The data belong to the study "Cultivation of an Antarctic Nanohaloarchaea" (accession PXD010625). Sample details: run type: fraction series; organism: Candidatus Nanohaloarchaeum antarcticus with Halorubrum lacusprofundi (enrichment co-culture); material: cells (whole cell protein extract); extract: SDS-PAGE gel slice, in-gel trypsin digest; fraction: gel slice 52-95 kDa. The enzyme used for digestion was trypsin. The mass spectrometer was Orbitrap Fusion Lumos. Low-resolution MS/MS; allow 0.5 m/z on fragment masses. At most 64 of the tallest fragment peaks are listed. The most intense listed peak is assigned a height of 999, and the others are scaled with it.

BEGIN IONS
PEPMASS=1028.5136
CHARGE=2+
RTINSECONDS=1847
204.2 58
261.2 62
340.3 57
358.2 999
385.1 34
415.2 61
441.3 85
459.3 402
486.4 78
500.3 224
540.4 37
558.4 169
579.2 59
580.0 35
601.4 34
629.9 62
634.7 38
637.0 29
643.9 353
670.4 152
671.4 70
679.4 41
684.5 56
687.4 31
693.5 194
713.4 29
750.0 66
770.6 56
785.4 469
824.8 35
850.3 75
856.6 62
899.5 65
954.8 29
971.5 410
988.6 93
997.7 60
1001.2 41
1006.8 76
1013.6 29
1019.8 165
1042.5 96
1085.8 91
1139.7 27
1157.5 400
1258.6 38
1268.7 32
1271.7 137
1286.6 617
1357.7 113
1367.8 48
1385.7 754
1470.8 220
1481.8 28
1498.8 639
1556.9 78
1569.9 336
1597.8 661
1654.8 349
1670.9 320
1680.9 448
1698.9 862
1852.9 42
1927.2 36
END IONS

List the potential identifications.
* LRDDGLDADADEVIVTPGGK: 99%

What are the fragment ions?
204.2 -> y(2), 261.2 -> y(3), 340.3 -> y(4)-18, 358.2 -> y(4), 385.1 -> b(3), 441.3 -> y(5)-18, 459.3 -> y(5), 500.3 -> b(4), 558.4 -> y(6), 643.9 -> b(12)^2+, 670.4 -> b(6), 671.4 -> y(7), 693.5 -> b(13)^2+, 750.0 -> b(14)^2+, 770.6 -> y(8), 785.4 -> b(7), 856.6 -> b(8), 899.5 -> y(9), 971.5 -> b(9), 997.7 -> y(10)-17, 1019.8 -> precursor-18^2+, 1042.5 -> b(10), 1085.8 -> y(11), 1157.5 -> b(11), 1258.6 -> a(12), 1268.7 -> b(12)-18, 1271.7 -> y(13), 1286.6 -> b(12), 1357.7 -> a(13), 1367.8 -> b(13)-18, 1385.7 -> b(13), 1470.8 -> a(14), 1498.8 -> b(14), 1556.9 -> y(16), 1597.8 -> b(15), 1654.8 -> y(17)-17, 1670.9 -> a(16), 1680.9 -> b(16)-18, 1698.9 -> b(16), 1852.9 -> b(18)